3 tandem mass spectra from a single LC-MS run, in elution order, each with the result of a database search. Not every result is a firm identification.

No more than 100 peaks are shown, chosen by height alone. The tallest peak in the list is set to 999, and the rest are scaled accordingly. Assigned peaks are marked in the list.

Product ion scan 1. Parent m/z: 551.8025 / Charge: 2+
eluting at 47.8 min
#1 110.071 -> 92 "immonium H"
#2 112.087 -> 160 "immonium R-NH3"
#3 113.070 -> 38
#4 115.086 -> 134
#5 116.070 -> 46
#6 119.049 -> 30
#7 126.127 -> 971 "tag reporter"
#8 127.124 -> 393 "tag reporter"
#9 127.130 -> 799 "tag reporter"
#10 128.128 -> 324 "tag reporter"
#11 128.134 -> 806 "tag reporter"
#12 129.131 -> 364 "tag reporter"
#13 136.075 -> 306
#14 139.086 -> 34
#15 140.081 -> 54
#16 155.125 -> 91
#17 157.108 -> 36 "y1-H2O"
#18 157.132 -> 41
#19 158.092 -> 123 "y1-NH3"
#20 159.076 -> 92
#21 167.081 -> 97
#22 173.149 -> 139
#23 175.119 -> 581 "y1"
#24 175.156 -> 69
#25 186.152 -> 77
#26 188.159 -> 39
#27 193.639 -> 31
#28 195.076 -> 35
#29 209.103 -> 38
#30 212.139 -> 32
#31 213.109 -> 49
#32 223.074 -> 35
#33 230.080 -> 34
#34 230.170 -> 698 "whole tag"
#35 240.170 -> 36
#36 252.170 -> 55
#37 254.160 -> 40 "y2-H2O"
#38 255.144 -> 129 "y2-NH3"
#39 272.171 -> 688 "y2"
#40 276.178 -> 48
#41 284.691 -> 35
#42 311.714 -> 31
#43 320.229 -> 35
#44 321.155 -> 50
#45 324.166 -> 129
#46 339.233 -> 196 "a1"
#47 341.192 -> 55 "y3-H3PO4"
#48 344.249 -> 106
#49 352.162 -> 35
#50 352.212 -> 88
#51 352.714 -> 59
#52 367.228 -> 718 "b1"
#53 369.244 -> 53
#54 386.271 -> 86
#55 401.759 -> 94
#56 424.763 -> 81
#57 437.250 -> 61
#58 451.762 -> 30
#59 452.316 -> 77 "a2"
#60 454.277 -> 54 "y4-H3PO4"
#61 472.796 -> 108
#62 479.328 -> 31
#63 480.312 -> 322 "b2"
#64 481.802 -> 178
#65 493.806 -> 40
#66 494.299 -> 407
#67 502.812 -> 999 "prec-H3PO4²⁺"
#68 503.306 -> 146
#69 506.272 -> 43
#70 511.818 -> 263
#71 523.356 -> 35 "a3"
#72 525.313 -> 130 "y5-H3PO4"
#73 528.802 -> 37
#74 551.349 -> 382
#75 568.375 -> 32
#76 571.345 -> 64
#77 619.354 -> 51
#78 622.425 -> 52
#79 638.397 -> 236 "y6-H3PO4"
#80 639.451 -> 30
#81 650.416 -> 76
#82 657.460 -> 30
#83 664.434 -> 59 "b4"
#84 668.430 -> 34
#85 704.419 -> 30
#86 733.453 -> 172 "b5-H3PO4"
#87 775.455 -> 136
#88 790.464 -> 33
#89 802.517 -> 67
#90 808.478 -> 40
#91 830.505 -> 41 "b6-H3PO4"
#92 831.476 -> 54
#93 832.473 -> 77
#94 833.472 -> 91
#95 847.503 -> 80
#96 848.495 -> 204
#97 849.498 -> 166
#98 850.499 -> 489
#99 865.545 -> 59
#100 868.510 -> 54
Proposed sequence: [TMT6plex]-HIALS[Phospho]PR
Assignment confidence: 85%
Other possibilities: [TMT6plex]-HLALS[Phospho]PR, 15%
Modifications: a TMT 6/10/11-plex tag on the N-terminus and phosphorylation on S5 | Chemical formula: C43[13C]4H81N13[15N]O14P | Explained intensity: 60% | Bonds covered: 5 of 6 | Observed mass: 1101.590 Da

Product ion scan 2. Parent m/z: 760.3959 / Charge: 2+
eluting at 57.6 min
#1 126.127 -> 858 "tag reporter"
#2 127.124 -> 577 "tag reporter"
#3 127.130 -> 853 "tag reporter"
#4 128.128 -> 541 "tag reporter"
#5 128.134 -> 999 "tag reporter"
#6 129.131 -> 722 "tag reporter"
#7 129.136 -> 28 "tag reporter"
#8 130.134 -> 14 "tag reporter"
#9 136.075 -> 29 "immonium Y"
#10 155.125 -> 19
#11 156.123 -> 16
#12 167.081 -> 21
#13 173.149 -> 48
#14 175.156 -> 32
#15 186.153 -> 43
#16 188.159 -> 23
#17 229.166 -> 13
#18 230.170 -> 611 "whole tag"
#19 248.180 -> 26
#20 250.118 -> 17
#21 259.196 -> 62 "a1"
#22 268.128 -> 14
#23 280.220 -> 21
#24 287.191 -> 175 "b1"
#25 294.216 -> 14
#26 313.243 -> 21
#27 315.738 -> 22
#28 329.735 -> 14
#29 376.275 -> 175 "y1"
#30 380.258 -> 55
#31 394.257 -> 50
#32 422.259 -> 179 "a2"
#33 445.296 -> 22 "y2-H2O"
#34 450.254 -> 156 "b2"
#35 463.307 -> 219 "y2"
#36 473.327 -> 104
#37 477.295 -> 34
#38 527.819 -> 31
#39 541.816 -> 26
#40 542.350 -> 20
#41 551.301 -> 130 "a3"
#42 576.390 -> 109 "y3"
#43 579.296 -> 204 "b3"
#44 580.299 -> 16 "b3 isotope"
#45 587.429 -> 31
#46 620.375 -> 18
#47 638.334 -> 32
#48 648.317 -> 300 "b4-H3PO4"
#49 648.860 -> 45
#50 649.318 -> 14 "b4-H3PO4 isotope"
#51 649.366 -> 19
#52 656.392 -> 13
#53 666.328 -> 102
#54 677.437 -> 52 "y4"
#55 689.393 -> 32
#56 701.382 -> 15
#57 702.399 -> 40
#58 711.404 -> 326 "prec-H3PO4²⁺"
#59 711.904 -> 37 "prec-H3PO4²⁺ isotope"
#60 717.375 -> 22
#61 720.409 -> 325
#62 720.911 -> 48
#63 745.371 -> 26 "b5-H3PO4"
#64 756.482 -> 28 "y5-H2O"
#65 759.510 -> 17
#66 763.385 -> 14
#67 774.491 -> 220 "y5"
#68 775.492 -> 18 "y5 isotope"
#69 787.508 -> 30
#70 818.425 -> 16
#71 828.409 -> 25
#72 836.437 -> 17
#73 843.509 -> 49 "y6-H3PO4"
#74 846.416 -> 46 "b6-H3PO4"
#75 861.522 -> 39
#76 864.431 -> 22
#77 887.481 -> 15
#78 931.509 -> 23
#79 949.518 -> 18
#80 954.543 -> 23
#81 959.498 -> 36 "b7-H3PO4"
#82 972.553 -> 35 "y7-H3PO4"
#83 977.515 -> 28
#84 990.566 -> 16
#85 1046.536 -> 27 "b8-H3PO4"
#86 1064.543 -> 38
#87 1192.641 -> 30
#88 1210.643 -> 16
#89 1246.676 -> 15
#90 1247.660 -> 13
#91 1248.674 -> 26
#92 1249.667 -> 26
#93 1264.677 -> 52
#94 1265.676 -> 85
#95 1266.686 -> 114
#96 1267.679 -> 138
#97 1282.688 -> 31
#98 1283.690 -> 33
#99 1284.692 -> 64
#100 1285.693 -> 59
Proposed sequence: [TMT6plex]-GYES[Phospho]PTLSK[TMT6plex]
Assignment confidence: 98%
Other possibilities: -
Modifications: a TMT 6/10/11-plex tag on the N-terminus, phosphorylation on S4 and a TMT 6/10/11-plex tag on K9 | Chemical formula: C59[13C]8H109N12[15N]2O23P | Explained intensity: 76% | Bonds covered: 8 of 8 | Organism: Homo sapiens | Observed mass: 1518.777 Da

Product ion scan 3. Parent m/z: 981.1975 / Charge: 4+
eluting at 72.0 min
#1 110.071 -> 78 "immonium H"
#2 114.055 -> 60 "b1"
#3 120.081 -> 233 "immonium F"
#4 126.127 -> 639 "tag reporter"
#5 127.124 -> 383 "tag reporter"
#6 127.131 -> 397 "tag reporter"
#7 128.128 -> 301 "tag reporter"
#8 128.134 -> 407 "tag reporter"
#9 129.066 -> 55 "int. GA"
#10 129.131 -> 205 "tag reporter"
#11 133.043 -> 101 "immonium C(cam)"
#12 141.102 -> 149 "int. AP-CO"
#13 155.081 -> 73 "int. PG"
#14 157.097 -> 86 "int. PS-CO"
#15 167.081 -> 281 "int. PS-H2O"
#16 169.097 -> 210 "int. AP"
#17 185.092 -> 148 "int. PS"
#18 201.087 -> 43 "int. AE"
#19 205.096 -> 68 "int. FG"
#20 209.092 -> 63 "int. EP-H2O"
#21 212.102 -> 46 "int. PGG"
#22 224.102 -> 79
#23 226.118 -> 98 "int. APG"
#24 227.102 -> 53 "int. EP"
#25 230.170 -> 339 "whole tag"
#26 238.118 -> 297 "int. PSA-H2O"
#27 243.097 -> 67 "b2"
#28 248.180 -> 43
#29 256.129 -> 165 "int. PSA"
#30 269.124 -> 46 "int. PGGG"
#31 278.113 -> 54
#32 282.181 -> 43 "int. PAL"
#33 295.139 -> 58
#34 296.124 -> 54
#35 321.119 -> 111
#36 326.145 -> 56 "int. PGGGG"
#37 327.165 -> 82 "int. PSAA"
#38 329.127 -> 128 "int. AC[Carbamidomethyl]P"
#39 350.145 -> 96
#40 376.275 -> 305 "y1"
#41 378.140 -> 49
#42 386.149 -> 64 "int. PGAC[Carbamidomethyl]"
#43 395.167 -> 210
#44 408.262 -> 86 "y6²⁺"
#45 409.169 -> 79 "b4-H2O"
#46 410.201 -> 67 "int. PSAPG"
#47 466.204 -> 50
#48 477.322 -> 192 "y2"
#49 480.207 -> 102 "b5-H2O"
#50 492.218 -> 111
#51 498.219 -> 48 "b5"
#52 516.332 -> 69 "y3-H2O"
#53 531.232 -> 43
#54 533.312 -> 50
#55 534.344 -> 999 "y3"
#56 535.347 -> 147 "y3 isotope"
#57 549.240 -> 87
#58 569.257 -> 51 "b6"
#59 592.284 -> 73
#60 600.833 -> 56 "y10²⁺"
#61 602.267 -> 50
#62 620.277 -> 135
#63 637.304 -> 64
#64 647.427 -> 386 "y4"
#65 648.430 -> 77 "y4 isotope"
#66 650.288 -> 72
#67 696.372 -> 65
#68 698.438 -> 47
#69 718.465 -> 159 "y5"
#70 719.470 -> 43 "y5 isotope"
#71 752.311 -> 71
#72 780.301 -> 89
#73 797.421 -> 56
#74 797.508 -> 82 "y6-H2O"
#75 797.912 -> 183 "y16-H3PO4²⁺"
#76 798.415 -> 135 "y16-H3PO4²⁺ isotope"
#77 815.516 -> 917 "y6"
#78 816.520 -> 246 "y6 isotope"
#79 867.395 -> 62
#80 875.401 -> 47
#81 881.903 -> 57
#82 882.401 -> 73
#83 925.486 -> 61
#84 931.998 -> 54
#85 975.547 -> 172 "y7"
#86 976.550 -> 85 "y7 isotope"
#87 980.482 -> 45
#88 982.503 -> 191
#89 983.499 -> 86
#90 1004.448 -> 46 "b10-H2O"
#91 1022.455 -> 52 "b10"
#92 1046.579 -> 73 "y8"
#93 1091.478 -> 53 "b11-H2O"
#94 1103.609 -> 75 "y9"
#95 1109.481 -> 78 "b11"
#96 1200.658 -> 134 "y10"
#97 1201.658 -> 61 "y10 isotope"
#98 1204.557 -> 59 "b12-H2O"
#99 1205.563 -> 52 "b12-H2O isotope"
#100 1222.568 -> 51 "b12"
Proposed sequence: [Acetyl]-AEPSAATQSHSISSSSFGAEPSAPGGGGS[Phospho]PGAC[Carbamidomethyl]PALGTK[TMT6plex]
Assignment confidence: 80%
Other possibilities: -
Observed mass: 3920.761 Da

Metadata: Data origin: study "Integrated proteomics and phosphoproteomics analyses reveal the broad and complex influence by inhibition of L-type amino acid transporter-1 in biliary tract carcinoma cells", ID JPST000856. organism=Homo sapiens. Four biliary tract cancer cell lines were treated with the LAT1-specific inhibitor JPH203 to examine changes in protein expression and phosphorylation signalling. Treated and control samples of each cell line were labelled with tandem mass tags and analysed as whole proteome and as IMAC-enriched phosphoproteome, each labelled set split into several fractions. Sample conditions: strain: HuCCT1; material: biliary tract cancer cells; extract: IMAC phosphopeptide enrichment. Protease: trypsin. These spectra were measured on Q Exactive.